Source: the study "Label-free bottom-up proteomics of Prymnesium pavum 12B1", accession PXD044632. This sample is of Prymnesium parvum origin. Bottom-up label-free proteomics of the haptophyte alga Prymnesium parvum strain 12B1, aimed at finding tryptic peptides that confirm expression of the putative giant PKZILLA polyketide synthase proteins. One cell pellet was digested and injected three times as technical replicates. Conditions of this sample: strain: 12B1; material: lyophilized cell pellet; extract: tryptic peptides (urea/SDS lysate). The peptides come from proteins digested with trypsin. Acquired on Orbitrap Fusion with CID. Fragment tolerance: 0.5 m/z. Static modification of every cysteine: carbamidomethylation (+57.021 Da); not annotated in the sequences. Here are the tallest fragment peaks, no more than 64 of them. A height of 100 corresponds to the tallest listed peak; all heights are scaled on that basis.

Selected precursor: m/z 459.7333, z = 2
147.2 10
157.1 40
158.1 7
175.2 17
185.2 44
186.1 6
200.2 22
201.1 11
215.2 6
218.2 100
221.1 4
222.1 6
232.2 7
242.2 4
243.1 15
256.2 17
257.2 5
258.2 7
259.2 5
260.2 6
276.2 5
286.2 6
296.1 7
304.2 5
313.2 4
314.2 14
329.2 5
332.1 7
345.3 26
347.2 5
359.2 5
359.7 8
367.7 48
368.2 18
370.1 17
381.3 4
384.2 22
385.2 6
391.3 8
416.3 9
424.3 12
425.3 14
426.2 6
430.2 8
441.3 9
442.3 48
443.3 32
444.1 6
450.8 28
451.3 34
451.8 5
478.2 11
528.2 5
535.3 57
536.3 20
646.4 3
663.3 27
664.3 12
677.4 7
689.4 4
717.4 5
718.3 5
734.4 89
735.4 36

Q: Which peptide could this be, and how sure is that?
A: AIAQGSSER [secure]

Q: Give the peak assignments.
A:
175.2	y1+
304.2	y2+
391.3	y3+
478.2	y4+
535.3	y5+
663.3	y6+
332.1	y6++
734.4	y7+
367.7	y7++
185.2	b2+
256.2	b3+
384.2	b4+
441.3	b5+
528.2	b6+
286.2	y2-H2O+
646.4	y6-NH3+
717.4	y7-NH3+
157.1	a2+ or y1-H2O+
424.3	y8++ or b5-NH3+
450.8	parent-H2O++
385.2	b4+ 13C
536.3	y5+ 13C
664.3	y6+ 13C
735.4	y7+ 13C

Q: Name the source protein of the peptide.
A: ACT domain-containing protein (AB1Y20_003357, A0AB34JAN3), residues 546 to 554.

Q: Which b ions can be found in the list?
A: b2, b3, b4, b5 and b6.